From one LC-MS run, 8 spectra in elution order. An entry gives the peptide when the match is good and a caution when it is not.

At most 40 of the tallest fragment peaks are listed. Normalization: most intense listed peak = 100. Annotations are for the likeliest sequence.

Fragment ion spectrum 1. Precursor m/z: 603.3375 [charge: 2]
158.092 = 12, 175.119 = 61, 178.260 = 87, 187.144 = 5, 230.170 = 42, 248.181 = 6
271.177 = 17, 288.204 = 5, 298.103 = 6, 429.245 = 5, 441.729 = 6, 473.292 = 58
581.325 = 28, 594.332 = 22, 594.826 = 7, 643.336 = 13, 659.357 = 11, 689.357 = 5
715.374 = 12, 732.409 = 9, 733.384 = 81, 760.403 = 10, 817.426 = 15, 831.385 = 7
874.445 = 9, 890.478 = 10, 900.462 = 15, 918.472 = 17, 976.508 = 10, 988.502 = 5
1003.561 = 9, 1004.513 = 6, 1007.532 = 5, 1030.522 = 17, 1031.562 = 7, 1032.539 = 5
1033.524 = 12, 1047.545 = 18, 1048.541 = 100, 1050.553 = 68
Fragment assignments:
m/z 175.12: y1+ +R
m/z 288.20: y2+ +L
m/z 733.38: y7+
m/z 473.29: b2+ +(+229.16)-KD
m/z 659.36: b4+ +EG
m/z 760.40: b5+ +T
m/z 817.43: b6+ +G
m/z 918.47: b7+ +T
m/z 1031.56: b8+ +L
m/z 158.09: y1-NH3+
m/z 271.18: y2-NH3+
m/z 429.25: y4-NH3+
m/z 715.37: y7-H2O+
m/z 831.39: y8-NH3+
m/z 900.46: b7-H2O+
m/z 732.41: a5+
m/z 890.48: a7+
m/z 1003.56: a8+
m/z 594.33: p-H2O++
m/z 594.83: p-NH3++
m/z 230.17: intact tag
Proposed sequence: (+229.16)-KDEGTGTLR
P(correct): 75%
Other possibilities: K(+229.16)DEGTGTLR (10%)

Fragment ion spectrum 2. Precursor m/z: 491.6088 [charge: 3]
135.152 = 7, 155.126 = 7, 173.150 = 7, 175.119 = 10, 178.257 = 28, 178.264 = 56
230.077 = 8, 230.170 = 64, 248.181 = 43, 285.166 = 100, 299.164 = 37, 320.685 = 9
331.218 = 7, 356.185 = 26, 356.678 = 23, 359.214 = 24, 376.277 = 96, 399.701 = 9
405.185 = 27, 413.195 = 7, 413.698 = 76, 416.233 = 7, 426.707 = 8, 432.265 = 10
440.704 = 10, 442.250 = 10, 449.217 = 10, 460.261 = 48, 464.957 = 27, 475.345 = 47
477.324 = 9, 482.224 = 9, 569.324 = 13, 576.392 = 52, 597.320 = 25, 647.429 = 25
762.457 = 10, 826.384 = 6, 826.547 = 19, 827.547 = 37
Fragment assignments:
m/z 376.28: y1+ +K(+229.16)
m/z 475.35: y2+ +V
m/z 576.39: y3+ +T
m/z 647.43: y4+ +A
m/z 762.46: y5+ +N(+0.98)
m/z 359.21: b1+ +(+229.16)-E
m/z 460.26: b2+ +T
m/z 597.32: b3+ +H
m/z 299.16: b3++
m/z 356.19: b4++ +N
m/z 826.38: b5+ +N(+0.98)
m/z 413.70: b5++
m/z 449.22: b6++ +A
m/z 442.25: b2-H2O+
m/z 405.19: b5-NH3++
m/z 440.70: b6-NH3++
m/z 331.22: a1+
m/z 432.27: a2+
m/z 569.32: a3+
m/z 230.08: internal-NN(+0.98)
m/z 230.17: intact tag
Proposed sequence: (+229.16)-ETHNN(+0.98)ATVK(+229.16)
P(correct): 95%
Other possibilities: (+229.16)-ETHN(+0.98)NATVK(+229.16) (5%)
Theoretical neutral mass: 1471.8037 Da
Bond coverage: 8 of 8
Stretches of unproven order: none

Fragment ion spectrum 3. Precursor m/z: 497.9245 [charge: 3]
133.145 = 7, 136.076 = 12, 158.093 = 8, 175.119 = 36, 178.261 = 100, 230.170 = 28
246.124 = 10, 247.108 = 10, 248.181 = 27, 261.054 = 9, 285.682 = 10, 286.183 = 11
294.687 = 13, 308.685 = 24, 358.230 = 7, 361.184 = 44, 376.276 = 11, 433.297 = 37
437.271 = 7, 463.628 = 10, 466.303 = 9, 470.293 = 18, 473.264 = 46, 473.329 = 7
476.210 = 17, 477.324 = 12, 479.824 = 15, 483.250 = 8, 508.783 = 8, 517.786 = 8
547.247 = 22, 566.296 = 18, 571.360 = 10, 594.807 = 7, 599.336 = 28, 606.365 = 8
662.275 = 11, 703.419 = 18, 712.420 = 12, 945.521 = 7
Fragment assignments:
m/z 175.12: y1+ +R
m/z 361.18: y3+ +GE
m/z 476.21: y4+ +N(+0.98)
m/z 547.25: y5+ +A
m/z 662.28: y6+ +D
m/z 308.69: b3++ +(+229.16)-RTE
m/z 945.52: b6+ +LTD
m/z 473.26: b6++
m/z 508.78: b7++ +A
m/z 566.30: b8++ +N(+0.98)
m/z 594.81: b9++ +G
m/z 158.09: y1-NH3+
m/z 470.29: b2-NH3+
m/z 599.34: b3-NH3+
m/z 712.42: b4-NH3+
m/z 230.17: intact tag
Proposed sequence: (+229.16)-RTELTDAN(+0.98)GER
P(correct): 99%
Theoretical neutral mass: 1490.7528 Da
Bond coverage: 7 of 10
Stretches of unproven order: R1-E3, L4-T5

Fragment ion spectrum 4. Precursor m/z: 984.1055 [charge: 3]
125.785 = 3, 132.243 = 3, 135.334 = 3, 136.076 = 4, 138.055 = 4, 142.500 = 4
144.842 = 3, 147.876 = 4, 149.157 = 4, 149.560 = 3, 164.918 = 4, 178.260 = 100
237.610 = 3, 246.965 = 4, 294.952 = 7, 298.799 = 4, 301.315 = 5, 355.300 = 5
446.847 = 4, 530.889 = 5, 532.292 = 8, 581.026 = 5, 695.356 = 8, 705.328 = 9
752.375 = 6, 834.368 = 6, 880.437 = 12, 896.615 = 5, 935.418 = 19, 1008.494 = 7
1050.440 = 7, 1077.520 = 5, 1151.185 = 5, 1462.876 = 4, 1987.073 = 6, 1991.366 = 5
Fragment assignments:
m/z 705.33: y8+
m/z 834.37: y9+ +E
m/z 935.42: y10+ +T
m/z 1050.44: y11+ +N(+0.98)
m/z 532.29: b3+ +(+229.16)-QSS
m/z 695.36: b4+ +Y
m/z 752.38: b5+ +G
m/z 880.44: b6+ +Q
m/z 1008.49: b7+ +Q
m/z 1077.52: b8-H2O+
m/z 136.08: imm(Y)
Proposed sequence: (+229.16)-QSSYGQQSYSNQGQQN(+0.98)TESSGGQGGR
P(correct): 85%
Theoretical neutral mass: 2949.2924 Da
Bond coverage: 9 of 25
Stretches of unproven order: Q1-S3, S8-Q15, S19-R26

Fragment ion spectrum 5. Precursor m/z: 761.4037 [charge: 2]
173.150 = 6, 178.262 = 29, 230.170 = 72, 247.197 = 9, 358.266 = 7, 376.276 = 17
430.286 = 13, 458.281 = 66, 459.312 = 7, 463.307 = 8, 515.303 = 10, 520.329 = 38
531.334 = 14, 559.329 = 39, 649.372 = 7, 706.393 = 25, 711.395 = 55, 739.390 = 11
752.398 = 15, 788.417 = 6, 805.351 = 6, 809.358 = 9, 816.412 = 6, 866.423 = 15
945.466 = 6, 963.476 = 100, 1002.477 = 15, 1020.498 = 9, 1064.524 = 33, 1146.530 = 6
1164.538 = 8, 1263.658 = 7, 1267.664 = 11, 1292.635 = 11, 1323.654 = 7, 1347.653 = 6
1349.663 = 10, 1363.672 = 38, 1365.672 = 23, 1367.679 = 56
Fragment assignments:
m/z 376.28: y1+ +K(+229.16)
m/z 463.31: y2+ +S
m/z 520.33: y3+ +G
m/z 649.37: y4+ +E
m/z 706.39: y5+ +G
m/z 866.42: y6+ +C(+57.02)
m/z 963.48: y7+ +P
m/z 1064.52: y8+ +T
m/z 458.28: b1+ +(+229.16)-K(+100.02)
m/z 559.33: b2+ +T
m/z 816.41: b4+ +PC(+57.02)
m/z 1002.48: b6+ +GE
m/z 1146.53: b8+ +GS
m/z 358.27: y1-H2O+
m/z 945.47: y7-H2O+
m/z 430.29: a1+
m/z 531.33: a2+
m/z 788.42: a4+
m/z 752.40: p-H2O++
m/z 230.17: intact tag
Proposed sequence: (+229.16)-K(+100.02)TPC(+57.02)GEGSK(+229.16)
P(correct): 90%
Theoretical neutral mass: 1520.7910 Da
Bond coverage: 8 of 8
Stretches of unproven order: none

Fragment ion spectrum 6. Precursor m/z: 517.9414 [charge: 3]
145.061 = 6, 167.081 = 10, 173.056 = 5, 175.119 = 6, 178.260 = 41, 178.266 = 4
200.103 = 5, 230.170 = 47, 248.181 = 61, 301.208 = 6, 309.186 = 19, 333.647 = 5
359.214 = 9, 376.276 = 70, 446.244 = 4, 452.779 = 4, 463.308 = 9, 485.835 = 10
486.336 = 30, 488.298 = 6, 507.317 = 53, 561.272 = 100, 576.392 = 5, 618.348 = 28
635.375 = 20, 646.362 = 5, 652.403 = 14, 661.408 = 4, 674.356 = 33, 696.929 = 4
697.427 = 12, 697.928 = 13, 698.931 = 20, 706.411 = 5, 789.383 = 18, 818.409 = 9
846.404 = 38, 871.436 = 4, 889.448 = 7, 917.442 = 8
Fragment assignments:
m/z 376.28: y1+ +K(+229.16)
m/z 507.32: y2+ +M
m/z 635.38: y3+ +Q
m/z 706.41: y4+ +A
m/z 359.21: b1+ +(+229.16)-E
m/z 446.24: b2+ +S
m/z 561.27: b3+ +D
m/z 674.36: b4+ +L
m/z 789.38: b5+ +N(+0.98)
m/z 846.40: b6+ +G
m/z 917.44: b7+ +A
m/z 618.35: y3-NH3+
m/z 646.36: a4+
m/z 818.41: a6+
m/z 889.45: a7+
m/z 145.06: internal-N(+0.98)G-CO
m/z 173.06: internal-N(+0.98)G
m/z 200.10: internal-AQ
m/z 230.17: intact tag
Proposed sequence: (+229.16)-ESDLN(+0.98)GAQMK(+229.16)
P(correct): 99%
Theoretical neutral mass: 1550.8016 Da
Bond coverage: 9 of 9
Stretches of unproven order: none

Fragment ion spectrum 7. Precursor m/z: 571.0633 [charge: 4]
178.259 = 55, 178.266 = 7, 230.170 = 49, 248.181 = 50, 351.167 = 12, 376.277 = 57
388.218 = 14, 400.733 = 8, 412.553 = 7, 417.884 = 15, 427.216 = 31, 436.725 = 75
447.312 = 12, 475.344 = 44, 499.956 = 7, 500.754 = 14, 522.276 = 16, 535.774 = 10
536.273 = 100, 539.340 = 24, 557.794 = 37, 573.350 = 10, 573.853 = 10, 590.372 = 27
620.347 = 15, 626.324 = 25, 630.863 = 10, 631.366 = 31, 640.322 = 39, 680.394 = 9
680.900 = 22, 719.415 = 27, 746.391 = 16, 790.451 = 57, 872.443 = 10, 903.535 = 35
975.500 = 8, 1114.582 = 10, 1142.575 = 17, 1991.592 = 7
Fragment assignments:
m/z 376.28: y1+ +K(+229.16)
m/z 475.34: y2+ +V
m/z 590.37: y3+ +D
m/z 719.42: y4+ +E
m/z 790.45: y5+ +A
m/z 903.54: y6+ +I
m/z 872.44: b5+
m/z 436.73: b5++
m/z 500.75: b7++ +GA
m/z 536.27: b8++ +A
m/z 1142.58: b9+ +A
m/z 640.32: b10++ +H
m/z 427.22: b10+++
m/z 746.39: b12++ +VI
m/z 573.35: y3-NH3+
m/z 1114.58: a9+
m/z 230.17: intact tag
Proposed sequence: (+229.16)-RNEQN(+0.98)GAAAHVIAEDVK(+229.16)
P(correct): 90%
Other possibilities: (+229.16)-RN(+0.98)EQNGAAAHVIAEDVK(+229.16) (10%)
Theoretical neutral mass: 2280.2228 Da
Bond coverage: 11 of 16
Stretches of unproven order: R1-N5, G6-A7

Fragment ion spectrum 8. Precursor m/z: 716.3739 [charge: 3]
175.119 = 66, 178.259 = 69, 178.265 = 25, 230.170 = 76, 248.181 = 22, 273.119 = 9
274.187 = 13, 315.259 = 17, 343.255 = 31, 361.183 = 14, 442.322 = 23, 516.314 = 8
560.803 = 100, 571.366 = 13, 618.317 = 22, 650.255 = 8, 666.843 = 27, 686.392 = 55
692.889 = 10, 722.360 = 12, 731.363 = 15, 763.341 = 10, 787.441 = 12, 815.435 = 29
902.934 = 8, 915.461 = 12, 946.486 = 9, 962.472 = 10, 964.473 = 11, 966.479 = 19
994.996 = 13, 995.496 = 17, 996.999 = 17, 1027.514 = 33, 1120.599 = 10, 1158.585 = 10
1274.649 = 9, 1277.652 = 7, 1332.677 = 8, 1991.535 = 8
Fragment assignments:
m/z 175.12: y1+ +R
m/z 361.18: y3+ +AD
m/z 650.26: y5+ +C(+57.02)E
m/z 763.34: y6+ +I
m/z 1120.60: y7+ +K(+229.16)
m/z 560.80: y7++
m/z 618.32: y8++ +N(+0.98)
m/z 1332.68: y9+ +P
m/z 666.84: y9++
m/z 731.36: y10++ +E
m/z 902.93: y13++ +VED
m/z 343.26: b1+ +(+229.16)-I
m/z 442.32: b2+ +V
m/z 571.37: b3+ +E
m/z 686.39: b4+ +D
m/z 815.44: b5+ +E
m/z 1027.51: b7+ +PN(+0.98)
m/z 692.89: b8++ +K(+229.16)
m/z 273.12: y2-NH3+
m/z 722.36: y10-H2O++
m/z 315.26: a1+
m/z 787.44: a5+
m/z 230.17: intact tag
Proposed sequence: (+229.16)-IVEDEPN(+0.98)K(+229.16)IC(+57.02)EADR
P(correct): 99%
Theoretical neutral mass: 2146.0982 Da
Bond coverage: 11 of 13
Stretches of unproven order: C10-E11, A12-D13

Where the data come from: Species of origin: Cricetulus griseus. The sample: tmt channels: CHO-K1-IgG cells, CHL-YN-IgG cells, lung tissue (triplicates); fraction: 23. Enzyme used for proteolysis: trypsin. Fragmentation: HCD; instrument: Orbitrap Fusion Lumos.